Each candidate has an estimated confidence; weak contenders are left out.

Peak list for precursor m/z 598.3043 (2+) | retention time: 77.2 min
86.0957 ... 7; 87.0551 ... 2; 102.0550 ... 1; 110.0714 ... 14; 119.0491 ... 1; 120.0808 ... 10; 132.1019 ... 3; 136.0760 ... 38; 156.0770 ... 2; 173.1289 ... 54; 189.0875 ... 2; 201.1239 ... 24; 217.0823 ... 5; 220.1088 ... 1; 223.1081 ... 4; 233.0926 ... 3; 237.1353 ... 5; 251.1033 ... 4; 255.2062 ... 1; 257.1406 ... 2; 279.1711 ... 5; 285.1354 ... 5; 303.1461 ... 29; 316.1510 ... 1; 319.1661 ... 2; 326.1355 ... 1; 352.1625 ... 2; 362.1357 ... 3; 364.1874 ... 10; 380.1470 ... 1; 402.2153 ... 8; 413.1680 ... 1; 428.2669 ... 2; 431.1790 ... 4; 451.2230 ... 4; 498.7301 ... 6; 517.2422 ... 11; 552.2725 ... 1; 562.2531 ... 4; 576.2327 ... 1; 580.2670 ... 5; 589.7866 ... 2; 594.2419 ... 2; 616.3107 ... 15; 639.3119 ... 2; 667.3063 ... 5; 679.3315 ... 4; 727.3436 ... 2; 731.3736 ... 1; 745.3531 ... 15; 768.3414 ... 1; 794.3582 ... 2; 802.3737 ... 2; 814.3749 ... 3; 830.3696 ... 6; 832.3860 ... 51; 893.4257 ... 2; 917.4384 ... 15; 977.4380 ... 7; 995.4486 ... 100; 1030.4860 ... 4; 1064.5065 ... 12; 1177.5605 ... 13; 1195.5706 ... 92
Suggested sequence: KLWSESGEFL
How sure: 0.90
Calculated monoisotopic mass: 1194.5921 Da | Cleavages seen: 5 of 9 | Taxon: Homo sapiens | Residues the ladder does not order: K1-W3, S4-E5, G7-E8
What each peak is:
m/z 86.10: Imm-L/I
m/z 102.06: Imm-E
m/z 120.08: Imm-F
m/z 132.10: y1
m/z 279.17: y2
m/z 428.27: b3
m/z 552.27: y5
m/z 589.79: precursor-NH3^2
m/z 731.37: b6
m/z 768.34: y7
m/z 917.44: b8
m/z 1064.51: b9

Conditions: Taxon: Homo sapiens. Experimental condition: run type: fraction series; strain: SK-N-MC expressing HLA-A*02:01; material: cells; health: Ewing sarcoma; treatment: untreated; extract: HLA class I peptides (bb7.2 immunoprecipitation); fraction: 8. Sample preparation did not include digestion with a protease. Note that the instrument was Orbitrap Fusion.